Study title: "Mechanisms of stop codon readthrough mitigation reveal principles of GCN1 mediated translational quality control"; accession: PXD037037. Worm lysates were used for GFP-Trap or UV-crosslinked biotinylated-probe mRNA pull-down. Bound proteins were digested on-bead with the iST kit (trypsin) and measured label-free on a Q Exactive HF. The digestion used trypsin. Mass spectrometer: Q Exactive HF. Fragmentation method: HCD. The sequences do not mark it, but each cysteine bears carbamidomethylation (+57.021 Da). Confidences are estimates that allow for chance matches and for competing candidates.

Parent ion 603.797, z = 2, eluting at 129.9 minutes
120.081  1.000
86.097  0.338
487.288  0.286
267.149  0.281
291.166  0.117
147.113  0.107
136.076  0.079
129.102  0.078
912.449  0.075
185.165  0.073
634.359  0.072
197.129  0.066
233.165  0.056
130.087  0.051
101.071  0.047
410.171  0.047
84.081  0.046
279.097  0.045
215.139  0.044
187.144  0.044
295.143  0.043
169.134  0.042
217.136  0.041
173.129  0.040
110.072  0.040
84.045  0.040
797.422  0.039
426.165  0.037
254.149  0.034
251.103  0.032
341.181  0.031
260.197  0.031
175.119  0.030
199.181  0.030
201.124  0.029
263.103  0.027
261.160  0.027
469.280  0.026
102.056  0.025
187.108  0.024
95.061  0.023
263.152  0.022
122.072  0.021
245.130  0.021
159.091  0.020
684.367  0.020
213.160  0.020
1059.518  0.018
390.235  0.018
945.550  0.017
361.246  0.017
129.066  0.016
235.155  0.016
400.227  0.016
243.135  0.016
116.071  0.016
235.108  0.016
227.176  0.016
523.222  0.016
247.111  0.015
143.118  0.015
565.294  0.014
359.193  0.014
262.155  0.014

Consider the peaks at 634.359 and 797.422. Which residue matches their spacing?
Observed 163.063, residue mass 163.063, matched to tyrosine (Y).

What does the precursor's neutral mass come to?
Mass (neutral) 1205.579 Da, computed as (m/z − 1.00728) × 2.

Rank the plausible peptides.
1. FFDYFPVGSK, 99%

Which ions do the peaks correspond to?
[(120.081, "imm. F"), (487.288, "y5"), (267.149, "a2"), (291.166, "y3"), (147.113, "y1"), (136.076, "imm. Y"), (129.102, "y1-H2O"), (912.449, "y8"), (634.359, "y6"), (197.129, "PV internal"), (130.087, "y1-NH3"), (410.171, "b3"), (84.081, "imm. K-NH3"), (279.097, "DY internal"), (295.143, "b2"), (169.134, "PV-CO internal"), (797.422, "y7"), (426.165, "FDY internal"), (254.149, "PVG internal"), (251.103, "DY-CO internal"), (341.181, "PVGS internal"), (263.103, "FD internal"), (469.280, "y5-H2O"), (245.130, "FP internal"), (1059.518, "y9"), (390.235, "y4"), (235.108, "FD-CO internal"), (523.222, "DYFP internal")]

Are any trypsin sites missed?
Count: 0.

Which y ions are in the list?
y1, y3, y4, y5, y6, y7, y8 and y9.